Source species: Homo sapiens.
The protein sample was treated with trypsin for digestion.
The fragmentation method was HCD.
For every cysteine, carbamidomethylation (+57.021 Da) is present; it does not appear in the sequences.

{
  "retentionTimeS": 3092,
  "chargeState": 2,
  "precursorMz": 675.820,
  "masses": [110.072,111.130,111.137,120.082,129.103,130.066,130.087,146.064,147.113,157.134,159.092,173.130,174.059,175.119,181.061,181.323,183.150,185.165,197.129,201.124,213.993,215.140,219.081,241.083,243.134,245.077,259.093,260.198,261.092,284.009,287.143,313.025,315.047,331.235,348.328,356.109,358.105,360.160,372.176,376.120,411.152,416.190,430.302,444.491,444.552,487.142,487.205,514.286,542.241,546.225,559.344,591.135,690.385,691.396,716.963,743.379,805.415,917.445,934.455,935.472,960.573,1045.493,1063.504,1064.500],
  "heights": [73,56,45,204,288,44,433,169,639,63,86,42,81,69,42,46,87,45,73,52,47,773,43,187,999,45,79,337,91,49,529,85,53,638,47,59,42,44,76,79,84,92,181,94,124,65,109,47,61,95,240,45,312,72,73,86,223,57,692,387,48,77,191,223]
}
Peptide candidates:
1. [Carbamyl]-MLEEDMEVAIK, confident
Modifications: carbamylation on the N-terminus | Chemical formula: C56H95N13O21S2 | Calculated mass: 1349.6207 Da | Intensity explained: 46% | Backbone bonds with an ion: 9 of 10 | Protein: Ras-related protein Rab-23 (RAB23, Q9ULC3) | Location: 1-11 | Measured neutral mass: 1349.625 Da
Assigned peaks: 934.455 [y8] | 147.113 [y1] | 331.235 [y3] | 130.087 [y1-17] | 260.198 [y2] | 690.385 [y6] | 129.103 [y1-18] | 559.344 [y5] | 805.415 [y7] | 1064.500 [y9+i] | 1063.504 [y9] | 430.302 [y4] | 487.205 [LEED internal] | 546.225 [b4] | 376.120 [EDM internal] | 1045.493 [y9-18] | 372.176 [LEE internal] | 360.160 [MEV internal] | 358.105 [EDM-18 internal]